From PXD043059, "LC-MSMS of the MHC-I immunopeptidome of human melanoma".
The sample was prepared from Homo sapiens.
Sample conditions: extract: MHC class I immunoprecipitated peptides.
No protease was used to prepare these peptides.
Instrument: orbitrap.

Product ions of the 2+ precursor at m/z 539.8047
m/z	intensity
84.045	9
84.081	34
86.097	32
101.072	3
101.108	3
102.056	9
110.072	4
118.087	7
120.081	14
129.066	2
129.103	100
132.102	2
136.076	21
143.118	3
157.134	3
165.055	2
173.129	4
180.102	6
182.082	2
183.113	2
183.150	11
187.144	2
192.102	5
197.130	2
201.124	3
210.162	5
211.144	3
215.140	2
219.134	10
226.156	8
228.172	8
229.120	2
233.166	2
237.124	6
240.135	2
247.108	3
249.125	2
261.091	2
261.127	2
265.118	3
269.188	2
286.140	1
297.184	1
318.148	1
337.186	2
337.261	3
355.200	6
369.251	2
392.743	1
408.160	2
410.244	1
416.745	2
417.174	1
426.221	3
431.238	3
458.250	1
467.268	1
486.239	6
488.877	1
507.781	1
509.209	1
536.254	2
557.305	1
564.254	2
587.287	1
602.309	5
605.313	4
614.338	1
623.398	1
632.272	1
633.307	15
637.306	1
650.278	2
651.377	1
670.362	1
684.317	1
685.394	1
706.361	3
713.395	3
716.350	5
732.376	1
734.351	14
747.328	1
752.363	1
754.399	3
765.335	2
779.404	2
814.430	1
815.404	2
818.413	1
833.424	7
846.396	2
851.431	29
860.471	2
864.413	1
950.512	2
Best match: KVPKEMFTV - 99%
Mods: none
Formula: C50H83N11O13S
Calculated monoisotopic mass: 1077.5893 Da
Explained intensity: 29%
Bonds covered: 5 of 8
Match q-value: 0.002
Source protein: Sodium-dependent neutral amino acid transporter SLC6A17 (SLC6A17, Q9H1V8)
Observed mass: 1077.595 Da
Order taken from the database: P3-M6
Assignments: 118.087 -> y1, 219.134 -> y2, 851.431 -> y7, 426.221 -> y7²⁺, 950.512 -> y8, 228.172 -> b2, 713.395 -> b6, 860.471 -> b7, 201.124 -> y2-H2O, 833.424 -> y7-H2O, 210.162 -> b2-H2O, 211.144 -> b2-NH3, 101.108 -> a1, 84.045 -> imm E-H2O, 84.081 -> imm K-NH3, 102.056 -> imm E, 120.081 -> imm F